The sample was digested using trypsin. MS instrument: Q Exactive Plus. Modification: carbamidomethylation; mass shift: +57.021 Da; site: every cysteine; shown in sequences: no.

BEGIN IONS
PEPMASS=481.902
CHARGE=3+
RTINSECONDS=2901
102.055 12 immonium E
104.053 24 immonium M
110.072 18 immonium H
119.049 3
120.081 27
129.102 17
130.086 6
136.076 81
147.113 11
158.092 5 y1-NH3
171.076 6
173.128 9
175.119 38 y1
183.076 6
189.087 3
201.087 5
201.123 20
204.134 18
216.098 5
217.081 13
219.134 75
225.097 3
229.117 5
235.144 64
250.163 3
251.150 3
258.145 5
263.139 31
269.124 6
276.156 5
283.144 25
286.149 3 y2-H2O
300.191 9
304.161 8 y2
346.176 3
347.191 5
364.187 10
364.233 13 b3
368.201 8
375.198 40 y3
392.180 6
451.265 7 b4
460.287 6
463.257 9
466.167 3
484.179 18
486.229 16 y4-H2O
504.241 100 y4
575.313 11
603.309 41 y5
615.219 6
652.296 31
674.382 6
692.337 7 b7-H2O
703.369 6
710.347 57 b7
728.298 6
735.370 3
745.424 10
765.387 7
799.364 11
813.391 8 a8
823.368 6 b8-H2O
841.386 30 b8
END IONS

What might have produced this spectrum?
ILHSGSDMVEAER (prob. 0.99)